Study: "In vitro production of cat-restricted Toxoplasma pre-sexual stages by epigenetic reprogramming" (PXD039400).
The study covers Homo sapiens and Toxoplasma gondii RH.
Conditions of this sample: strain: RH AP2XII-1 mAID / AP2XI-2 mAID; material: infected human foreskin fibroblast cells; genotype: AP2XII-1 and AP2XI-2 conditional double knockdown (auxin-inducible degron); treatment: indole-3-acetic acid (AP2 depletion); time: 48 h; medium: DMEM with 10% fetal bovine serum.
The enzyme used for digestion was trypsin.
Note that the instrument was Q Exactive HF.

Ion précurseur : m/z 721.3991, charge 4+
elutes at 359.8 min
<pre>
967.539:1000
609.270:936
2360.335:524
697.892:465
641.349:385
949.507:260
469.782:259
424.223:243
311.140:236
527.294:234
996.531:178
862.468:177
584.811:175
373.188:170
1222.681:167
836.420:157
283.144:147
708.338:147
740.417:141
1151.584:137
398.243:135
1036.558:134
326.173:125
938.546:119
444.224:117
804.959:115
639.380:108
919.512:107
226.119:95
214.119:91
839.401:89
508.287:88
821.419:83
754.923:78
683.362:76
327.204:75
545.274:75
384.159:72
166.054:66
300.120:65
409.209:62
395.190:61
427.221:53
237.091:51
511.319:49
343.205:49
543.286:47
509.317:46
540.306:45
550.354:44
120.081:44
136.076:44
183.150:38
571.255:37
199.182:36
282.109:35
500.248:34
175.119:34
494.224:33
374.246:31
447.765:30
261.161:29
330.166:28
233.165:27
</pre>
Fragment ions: y17^2 at 967.539 | y12^2 at 697.892 | y11^2 at 641.349 | b8 at 949.507 | y8^2 at 469.782 | b3 at 424.223 | b2 at 311.140 | y9^2 at 527.294 | y15^2 at 862.468 | y10^2 at 584.811 | b7 at 836.420 | a2 at 283.144 | y10-NH3 at 1151.584 | y9-NH3 at 1036.558 | int LPD at 326.173 | y8 at 938.546 | y14^2 at 804.959 | int PDS at 300.120 | int PLDT at 427.221 | y3 at 343.205 | int PLDTL at 540.306 | imm F at 120.081 | imm Y at 136.076 | int PDS-H2O at 282.109 | y1 at 175.119 | int FIL at 374.246 | int FI at 261.161 | int LDT at 330.166 | int FI-CO at 233.165
Possible identities:
1. YFILPDSLPLDTLLIDDTPLQRPAR (confident)
Formula: C133H212N32O39 | Precursor error: +2.9 ppm | Bond coverage: 13 of 24 | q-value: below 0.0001 | Source protein: Small nuclear ribonucleoprotein Sm D1 (BN1205_085650, B9Q1R0) | Taxon: Toxoplasma gondii
Likely interfering peptide: VNIAIQTIMNQLIVPQFAM(+15.99), 3+, precursor 720.72. Ions: y1 at 166.054 | b2 at 214.119 | y2 at 237.091 | b3 at 327.204 | y3 at 384.159 | b4 at 398.243 | y5 at 609.270 | b6 at 639.380 | y6 at 708.338 | y7 at 821.419